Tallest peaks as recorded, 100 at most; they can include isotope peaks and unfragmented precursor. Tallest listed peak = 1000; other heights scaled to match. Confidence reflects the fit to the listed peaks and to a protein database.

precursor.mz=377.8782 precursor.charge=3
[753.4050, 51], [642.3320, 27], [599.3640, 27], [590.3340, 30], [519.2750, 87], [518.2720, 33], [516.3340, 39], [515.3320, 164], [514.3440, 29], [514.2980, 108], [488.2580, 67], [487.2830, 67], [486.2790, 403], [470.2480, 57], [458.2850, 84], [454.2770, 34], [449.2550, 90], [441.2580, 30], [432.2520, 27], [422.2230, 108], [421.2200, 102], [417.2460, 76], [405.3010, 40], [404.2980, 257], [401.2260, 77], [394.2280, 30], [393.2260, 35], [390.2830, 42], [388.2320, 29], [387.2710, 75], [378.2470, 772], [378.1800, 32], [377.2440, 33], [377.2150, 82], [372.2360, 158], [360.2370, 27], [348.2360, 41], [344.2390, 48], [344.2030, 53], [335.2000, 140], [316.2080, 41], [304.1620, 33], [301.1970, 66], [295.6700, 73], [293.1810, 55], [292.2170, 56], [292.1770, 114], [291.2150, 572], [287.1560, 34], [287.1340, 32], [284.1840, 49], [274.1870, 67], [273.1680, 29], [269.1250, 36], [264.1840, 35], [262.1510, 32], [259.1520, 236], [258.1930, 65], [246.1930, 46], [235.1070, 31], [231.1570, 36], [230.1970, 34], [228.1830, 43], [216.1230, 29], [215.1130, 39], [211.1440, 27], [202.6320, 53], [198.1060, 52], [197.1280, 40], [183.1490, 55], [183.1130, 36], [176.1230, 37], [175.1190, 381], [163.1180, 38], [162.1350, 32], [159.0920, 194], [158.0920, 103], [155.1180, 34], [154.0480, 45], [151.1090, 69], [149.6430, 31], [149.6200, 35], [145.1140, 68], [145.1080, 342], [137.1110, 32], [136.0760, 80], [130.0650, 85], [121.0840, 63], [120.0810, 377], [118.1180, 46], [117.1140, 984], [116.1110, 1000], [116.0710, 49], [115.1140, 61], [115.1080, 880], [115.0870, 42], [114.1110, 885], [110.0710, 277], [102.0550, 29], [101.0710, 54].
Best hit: [iTRAQ4plex]-RMWPLER
Probability correct: 98%
Modifications: an iTRAQ 4-plex tag on the N-terminus
Matched intensity: 44%
Bond coverage: 6 of 6
Protein match: NADH dehydrogenase [ubiquinone] 1 beta subcomplex subunit 6 (Ndufb6, Q3UIU2)
Location: 39-45
Stretches of unproven order: none
Assigned peaks: 175.1190 (y1), 304.1620 (y2), 417.2460 (y3), 514.2980 (y4), 151.1090 (b1++), 432.2520 (b2), 158.0920 (y1-NH3), 287.1340 (y2-NH3), 590.3340 (a3), 102.0550 (immonium E), 159.0920 (immonium W), 145.1080 (tag ion), 114.1110 (reporter ion), 115.1080 (reporter ion), 115.1140 (reporter ion), 116.1110 (reporter ion), 117.1140 (reporter ion), 118.1180 (reporter ion M+1), 176.1230 (y1 M+1)

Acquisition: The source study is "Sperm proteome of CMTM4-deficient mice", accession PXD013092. The sample was obtained from Mus musculus. Sample details: material: sperm; itraq mix: Cmtm4 knockout and wild type. The proteins underwent trypsin digestion. Data were collected on Q Exactive.